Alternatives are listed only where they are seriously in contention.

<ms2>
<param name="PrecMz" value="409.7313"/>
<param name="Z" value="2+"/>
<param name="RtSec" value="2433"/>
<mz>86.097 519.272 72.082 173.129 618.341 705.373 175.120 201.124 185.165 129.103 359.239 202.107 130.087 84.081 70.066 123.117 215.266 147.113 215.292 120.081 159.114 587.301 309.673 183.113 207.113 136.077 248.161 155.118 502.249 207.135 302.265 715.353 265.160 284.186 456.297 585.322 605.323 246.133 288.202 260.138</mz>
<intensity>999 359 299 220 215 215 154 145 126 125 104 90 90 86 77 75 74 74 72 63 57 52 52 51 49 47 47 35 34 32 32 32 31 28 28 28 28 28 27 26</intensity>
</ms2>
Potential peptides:
* LSVC[Carbamidomethyl]ALR (99%)
Calculated mass: 817.4480 Da | Mass error: +0.0 ppm | Bonds covered: 6 of 6 | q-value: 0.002 | Protein match: Cytoplasmic ribosomal protein L18 (Esi_0017_0105, D7FML2) | Location: 98-104 | Species: Ectocarpus siliculosus | Precursor neutral mass: 817.448 Da | Order not fixed by the main ion series: none
Peak labels:
72.082  V immonium
86.097  L/I immonium
173.129  a2
175.120  y1
183.113  b2-H2O
201.124  b2
260.138  y4++
288.202  y2
309.673  y5++
359.239  y3
502.249  y4-NH3
519.272  y4
618.341  y5
705.373  y6

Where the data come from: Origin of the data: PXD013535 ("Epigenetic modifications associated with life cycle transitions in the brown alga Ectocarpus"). Taxonomy: Ectocarpus siliculosus. Conditions of this sample: strain: Ec32; material: histones from isolated nuclei; extract: acid-extracted histones, SDS-PAGE gel band, protease digest. The proteins were cleaved with trypsin. Peptides were fragmented with HCD and the spectra were recorded on Q Exactive HF-X.